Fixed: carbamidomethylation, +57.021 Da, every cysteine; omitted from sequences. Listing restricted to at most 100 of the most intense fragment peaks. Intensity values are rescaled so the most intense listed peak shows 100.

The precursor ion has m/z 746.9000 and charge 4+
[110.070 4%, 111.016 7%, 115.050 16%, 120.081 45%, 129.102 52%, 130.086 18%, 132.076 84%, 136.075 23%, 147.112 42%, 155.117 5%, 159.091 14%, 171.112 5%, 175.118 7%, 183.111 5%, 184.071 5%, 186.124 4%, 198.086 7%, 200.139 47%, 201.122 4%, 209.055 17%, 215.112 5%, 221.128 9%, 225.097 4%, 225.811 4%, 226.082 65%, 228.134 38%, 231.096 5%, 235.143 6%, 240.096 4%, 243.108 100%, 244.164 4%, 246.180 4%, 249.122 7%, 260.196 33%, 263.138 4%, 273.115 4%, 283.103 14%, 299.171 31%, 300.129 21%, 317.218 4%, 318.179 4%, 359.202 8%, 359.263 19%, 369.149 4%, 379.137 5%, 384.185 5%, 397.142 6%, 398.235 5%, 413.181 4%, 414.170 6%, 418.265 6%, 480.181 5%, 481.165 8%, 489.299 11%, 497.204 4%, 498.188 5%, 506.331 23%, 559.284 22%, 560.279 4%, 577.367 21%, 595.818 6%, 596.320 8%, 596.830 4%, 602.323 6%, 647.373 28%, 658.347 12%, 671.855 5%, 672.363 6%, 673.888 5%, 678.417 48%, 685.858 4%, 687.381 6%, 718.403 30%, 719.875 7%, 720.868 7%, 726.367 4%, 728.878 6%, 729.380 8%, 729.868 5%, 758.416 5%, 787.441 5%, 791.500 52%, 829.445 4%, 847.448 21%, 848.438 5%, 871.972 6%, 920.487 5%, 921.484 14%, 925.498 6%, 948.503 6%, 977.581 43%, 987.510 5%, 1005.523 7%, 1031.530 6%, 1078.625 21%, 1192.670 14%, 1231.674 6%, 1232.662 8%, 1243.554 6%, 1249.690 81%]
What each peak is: y1 147.112, y2 246.180, y3 317.218, y4 418.265, y5 489.299, y7 647.373, y8 718.403, y9 847.448, y10 948.503, y11 1005.523, b2 228.134, b3 299.171, b4 398.235, b15^2 787.441, b17^2 925.498, y1-H2O 129.102, y1-NH3 130.086, y4-NH3^2 201.122, y9-H2O 829.445, y11-H2O 987.510, a2 200.139, immonium H 110.070, immonium F 120.081
What it could be: {"NLAVSQVVHKAVLDVFEEGTEASAATAVK via the M+1 peak": "probable"}
Mods: none; Chemical formula: C131H215N35O44; Calculated mass: 2982.5662 Da; Matched intensity: 29%; Backbone bonds with an ion: 15 of 28; Source protein: Alpha-1-antichymotrypsin (SERPINA3, P01011); Protein positions: 351-379

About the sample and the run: Source species: Homo sapiens. Sample conditions: material: urine; clinical group: healthy; extract: protein fraction (ultrafiltration retentate, digested); fraction: fraction 6; method: LC-MS/MS, Q Exactive. Peptide fragmentation: HCD.